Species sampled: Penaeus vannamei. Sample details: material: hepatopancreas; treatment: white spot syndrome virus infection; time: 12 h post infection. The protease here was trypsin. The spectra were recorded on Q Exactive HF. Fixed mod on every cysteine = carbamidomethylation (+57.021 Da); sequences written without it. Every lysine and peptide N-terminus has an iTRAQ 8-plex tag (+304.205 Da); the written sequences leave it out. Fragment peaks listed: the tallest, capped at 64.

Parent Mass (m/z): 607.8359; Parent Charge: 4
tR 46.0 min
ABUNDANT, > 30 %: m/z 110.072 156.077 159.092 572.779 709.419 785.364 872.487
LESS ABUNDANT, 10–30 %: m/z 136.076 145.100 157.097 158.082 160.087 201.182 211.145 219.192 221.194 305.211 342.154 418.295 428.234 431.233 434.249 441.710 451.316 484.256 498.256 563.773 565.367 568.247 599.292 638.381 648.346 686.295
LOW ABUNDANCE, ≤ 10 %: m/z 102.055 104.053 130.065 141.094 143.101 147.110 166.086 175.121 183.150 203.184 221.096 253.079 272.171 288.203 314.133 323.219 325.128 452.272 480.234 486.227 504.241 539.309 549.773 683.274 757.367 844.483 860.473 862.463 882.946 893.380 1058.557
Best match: LFVGGIKDDVDEEDLR
Match probability: 90%
Elemental formula: C93[13C]14H174N26[15N]2O35
Monoisotopic mass: 2427.3107 Da
Error: +1.6 ppm
Explained intensity: 8%
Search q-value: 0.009
Neutral mass: 2427.314 Da
Order not fixed by the main ion series: G4-D14
Peak annotations: 175.121 y1 +R, 288.203 y2 +L, 882.946 y13^2, 418.295 b1 +L, 565.367 b2 +F, 102.055 immonium E, 305.211 intact tag